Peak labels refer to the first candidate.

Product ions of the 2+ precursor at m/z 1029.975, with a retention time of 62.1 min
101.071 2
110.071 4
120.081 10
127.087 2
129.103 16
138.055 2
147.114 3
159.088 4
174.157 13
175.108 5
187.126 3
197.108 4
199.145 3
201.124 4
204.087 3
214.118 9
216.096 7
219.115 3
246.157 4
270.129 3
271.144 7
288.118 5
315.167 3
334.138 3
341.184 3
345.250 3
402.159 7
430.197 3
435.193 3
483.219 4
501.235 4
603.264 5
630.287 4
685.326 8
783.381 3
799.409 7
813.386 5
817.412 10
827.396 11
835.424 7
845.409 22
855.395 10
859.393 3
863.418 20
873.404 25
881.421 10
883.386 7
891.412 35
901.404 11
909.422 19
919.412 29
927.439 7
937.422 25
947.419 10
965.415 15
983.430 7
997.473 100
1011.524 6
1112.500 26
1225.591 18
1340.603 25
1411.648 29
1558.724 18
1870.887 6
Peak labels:
997.47 y8
1411.65 y12
1112.50 y9
1340.60 y11
1225.59 y10
1558.72 y13
120.08 immonium F
214.12 b2
685.33 y5
883.39 y7-NH3
216.10 int(NT)
402.16 int(NTDA)
813.39 y6
288.12 int(TDA)
483.22 b5-H2O
501.24 b5
246.16 y2
630.29 b6-H2O
430.20 b4
334.14 int(DAF)
315.17 b3
101.07 immonium Q
Candidate sequences:
  VNTDAFADLDPSQYFEAR 99%
PTMs: none | Formula: C91H131N23O32 | Bonds covered: 12 of 17 | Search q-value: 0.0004

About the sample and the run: The sample was digested using trypsin.